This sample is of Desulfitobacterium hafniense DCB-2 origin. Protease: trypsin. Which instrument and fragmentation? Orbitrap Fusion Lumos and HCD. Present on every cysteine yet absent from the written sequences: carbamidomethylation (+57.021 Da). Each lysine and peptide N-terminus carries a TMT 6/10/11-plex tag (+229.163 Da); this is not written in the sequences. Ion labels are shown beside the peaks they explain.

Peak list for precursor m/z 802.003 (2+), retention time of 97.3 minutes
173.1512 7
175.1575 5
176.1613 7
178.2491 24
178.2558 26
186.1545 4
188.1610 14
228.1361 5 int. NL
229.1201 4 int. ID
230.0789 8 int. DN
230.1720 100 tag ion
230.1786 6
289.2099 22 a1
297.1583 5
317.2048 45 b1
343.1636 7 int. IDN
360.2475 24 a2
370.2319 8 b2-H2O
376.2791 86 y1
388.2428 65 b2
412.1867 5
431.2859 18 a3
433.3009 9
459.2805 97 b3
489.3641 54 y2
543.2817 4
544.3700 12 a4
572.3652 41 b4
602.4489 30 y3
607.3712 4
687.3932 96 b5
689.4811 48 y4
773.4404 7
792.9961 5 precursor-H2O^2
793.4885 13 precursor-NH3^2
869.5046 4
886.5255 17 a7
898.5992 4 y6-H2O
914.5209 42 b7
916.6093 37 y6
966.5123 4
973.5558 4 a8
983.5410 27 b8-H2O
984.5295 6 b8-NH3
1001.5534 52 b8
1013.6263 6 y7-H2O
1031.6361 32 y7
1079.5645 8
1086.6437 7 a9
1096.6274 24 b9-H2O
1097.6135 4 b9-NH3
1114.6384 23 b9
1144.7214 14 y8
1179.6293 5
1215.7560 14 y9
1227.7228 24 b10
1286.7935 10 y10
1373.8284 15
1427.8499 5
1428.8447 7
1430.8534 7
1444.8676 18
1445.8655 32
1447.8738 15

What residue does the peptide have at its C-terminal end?
K = lysine.

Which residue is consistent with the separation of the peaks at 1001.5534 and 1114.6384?
The difference is 113.0850, which corresponds to leucine or isoleucine (L/I), residue mass 113.0841.

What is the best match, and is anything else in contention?
1. SAAIDNLSLIK [0.99]

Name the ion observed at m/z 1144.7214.
That peak, m/z 1144.7214, is y8: the last 8 residues (IDNLSLIK), charge 1+.